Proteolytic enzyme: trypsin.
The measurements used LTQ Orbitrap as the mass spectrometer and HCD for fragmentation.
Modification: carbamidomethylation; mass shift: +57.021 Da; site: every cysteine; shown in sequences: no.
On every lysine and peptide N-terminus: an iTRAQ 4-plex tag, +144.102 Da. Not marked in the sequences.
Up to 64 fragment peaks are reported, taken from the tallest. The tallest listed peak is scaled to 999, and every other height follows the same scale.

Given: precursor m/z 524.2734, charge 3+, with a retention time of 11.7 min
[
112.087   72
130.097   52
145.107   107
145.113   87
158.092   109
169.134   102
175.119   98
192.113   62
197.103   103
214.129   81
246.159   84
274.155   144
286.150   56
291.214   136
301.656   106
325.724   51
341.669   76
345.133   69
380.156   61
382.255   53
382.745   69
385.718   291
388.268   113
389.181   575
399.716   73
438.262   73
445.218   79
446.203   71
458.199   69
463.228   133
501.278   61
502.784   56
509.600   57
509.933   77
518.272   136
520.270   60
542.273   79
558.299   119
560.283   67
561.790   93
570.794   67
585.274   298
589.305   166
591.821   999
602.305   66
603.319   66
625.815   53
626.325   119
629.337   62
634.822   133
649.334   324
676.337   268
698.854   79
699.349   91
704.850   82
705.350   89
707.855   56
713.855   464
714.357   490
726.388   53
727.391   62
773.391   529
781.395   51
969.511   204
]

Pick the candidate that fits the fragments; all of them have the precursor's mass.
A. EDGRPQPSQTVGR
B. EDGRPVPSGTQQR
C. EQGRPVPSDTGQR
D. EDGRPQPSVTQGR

Answer: B (EDGRPVPSGTQQR). The counts of b and y ions that match are 11 for A, 18 for B, 5 for C and 11 for D.

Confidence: high
Assigned peaks: y11++ at 591.821, b2 at 389.181, y7 at 773.391, y12++ at 649.334, b4-NH3 at 585.274, y6 at 676.337, y9 at 969.511, y5 at 589.305, b1 at 274.155, precursor-H2O+++ at 518.272, b11++ at 634.822, y1-NH3 at 158.092, b4++ at 301.656, y1 at 175.119, b10-H2O++ at 561.790, b5 at 699.349, a1 at 246.159, internal GR at 214.129, b12++ at 698.854, b5-NH3++ at 341.669, b6++ at 399.716, imm R-NH3 at 112.087, b3 at 446.203, b10++ at 570.794, b4 at 602.305, b9++ at 520.270, y2-NH3 at 286.150, b11-H2O++ at 625.815, b6-NH3 at 781.395